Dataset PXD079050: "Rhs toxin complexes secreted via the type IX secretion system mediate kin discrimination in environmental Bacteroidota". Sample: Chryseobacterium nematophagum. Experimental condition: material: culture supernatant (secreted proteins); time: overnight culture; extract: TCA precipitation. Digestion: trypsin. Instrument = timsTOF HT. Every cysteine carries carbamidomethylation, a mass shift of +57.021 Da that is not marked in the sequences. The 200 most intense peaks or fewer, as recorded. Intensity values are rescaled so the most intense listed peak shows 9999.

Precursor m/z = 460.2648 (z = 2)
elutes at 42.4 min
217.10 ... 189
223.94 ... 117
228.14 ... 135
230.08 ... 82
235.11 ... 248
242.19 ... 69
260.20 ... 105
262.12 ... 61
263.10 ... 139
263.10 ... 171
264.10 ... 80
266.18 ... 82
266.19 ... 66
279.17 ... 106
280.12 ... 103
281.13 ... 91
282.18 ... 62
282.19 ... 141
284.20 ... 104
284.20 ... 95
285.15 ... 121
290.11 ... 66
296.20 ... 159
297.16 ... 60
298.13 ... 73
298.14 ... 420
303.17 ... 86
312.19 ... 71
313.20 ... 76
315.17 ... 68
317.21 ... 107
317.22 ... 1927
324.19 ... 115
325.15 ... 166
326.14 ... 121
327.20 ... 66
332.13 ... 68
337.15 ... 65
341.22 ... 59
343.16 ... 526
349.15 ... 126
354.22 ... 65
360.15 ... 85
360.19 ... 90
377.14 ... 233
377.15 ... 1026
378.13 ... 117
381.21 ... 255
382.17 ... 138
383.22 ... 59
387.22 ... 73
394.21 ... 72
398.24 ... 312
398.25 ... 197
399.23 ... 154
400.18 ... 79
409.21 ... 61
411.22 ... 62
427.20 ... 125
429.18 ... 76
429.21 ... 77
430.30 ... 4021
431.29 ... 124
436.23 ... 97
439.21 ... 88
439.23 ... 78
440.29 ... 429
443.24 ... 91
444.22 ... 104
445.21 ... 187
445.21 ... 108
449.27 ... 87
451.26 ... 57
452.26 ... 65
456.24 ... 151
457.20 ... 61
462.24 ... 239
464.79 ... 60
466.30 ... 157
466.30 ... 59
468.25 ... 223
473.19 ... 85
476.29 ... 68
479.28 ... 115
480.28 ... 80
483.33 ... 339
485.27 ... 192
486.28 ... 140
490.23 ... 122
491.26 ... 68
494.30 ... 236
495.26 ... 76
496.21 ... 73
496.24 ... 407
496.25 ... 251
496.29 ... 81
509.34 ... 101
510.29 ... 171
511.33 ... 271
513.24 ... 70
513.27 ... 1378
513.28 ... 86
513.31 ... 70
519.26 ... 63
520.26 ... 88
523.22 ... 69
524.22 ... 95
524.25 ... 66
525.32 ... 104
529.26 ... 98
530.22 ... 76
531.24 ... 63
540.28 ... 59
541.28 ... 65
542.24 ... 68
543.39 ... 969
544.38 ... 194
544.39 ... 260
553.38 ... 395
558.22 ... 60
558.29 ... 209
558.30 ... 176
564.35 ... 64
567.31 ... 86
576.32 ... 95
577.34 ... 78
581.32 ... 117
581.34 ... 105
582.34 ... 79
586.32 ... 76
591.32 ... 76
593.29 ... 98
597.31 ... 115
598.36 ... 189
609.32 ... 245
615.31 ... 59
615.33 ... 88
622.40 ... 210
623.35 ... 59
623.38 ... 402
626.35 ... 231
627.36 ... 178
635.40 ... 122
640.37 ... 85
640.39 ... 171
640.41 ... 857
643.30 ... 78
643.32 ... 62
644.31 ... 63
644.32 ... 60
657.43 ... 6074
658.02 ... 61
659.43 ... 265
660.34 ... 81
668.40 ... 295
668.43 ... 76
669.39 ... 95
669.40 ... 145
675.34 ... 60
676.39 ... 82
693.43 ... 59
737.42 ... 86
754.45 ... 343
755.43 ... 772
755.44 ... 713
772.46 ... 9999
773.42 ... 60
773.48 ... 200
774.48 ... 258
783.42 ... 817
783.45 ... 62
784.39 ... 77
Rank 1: FDNILGLK, 99%
Modified residues: none
Formula: C43H70N10O12
Theoretical neutral mass: 918.5175 Da
Error: -2.6 ppm
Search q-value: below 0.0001
Neutral mass: 918.515 Da
Residues whose order the peaks leave open: none
Annotated peaks: [(230.08, "DN internal"), (235.11, "a2"), (260.20, "y2"), (263.10, "b2"), (284.20, "ILG internal"), (317.22, "y3"), (341.22, "NIL internal"), (349.15, "a3"), (377.15, "b3"), (430.30, "y4"), (451.26, "prec-H2O^2"), (456.24, "DNIL internal"), (462.24, "a4"), (490.23, "b4"), (543.39, "y5"), (544.39, "y5+i"), (640.41, "y6-NH3"), (643.30, "b6-NH3"), (644.31, "b6-NH3+i"), (657.43, "y6"), (660.34, "b6"), (754.45, "y7-H2O"), (755.43, "y7-NH3"), (772.46, "y7"), (773.42, "b7")]